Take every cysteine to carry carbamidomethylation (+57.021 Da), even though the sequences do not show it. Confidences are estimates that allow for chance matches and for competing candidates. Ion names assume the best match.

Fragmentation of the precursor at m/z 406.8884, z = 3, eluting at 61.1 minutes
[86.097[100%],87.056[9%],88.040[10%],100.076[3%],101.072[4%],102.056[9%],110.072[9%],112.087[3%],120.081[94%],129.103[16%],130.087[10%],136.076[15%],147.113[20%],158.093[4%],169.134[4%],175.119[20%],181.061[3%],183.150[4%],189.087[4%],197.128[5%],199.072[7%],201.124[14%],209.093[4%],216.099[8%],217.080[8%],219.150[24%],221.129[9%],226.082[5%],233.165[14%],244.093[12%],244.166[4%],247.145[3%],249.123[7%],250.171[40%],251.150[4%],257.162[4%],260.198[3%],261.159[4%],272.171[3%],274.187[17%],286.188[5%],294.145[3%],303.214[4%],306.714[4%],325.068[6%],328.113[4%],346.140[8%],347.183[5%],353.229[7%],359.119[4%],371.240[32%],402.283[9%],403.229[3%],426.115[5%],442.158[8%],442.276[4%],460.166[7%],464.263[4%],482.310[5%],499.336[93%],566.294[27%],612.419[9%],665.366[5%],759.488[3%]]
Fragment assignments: 86.097 [imm(L/I)] | 120.081 [imm(F)] | 499.336 [y4] | 250.171 [y4^2+] | 147.113 [y1] | 129.103 [y1-H2O] | 233.165 [int(FI-CO)] | 244.093 [b2] | 130.087 [y1-NH3] | 88.040 [imm(D)] | 612.419 [y5] | 402.283 [y3] | 87.056 [a1] | 102.056 [imm(E)] | 221.129 [int(TF-CO)] | 442.158 [b4-H2O] | 217.080 [int(DT)] | 216.099 [a2] | 199.072 [int(DT-H2O)] | 353.229 [int(PVR)] | 249.123 [int(TF)] | 460.166 [b4] | 197.128 [int(PV)] | 482.310 [y4-NH3] | 226.082 [b2-H2O] | 286.188 [y2-NH3] | 169.134 [int(PV-CO)] | 303.214 [y2] | 189.087 [int(DT-CO)] | 306.714 [y5^2+] | 359.119 [b3] | 261.159 [int(FI)] | 759.488 [y6] | 112.087 [imm(R-NH3)]
Sequences that fit:
* NEDTFIPVRK [confident]
Modifications: none | Error: +2.4 ppm | Explained intensity: 69% | From protein: Ig-like domain-containing protein (wrk-1, Q5WRR1) | Protein positions: 228-237 | Species: Caenorhabditis elegans | Residues whose order the peaks leave open: N1-E2

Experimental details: The study's record names Caenorhabditis elegans and Homo sapiens. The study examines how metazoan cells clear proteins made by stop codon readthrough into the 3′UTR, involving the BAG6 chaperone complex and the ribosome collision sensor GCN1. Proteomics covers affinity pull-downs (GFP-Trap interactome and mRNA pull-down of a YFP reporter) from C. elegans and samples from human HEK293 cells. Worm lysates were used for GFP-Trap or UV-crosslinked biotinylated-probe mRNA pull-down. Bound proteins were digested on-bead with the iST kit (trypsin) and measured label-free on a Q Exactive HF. Enzyme used for proteolysis: trypsin. Note that the data were acquired on Q Exactive HF with HCD fragmentation.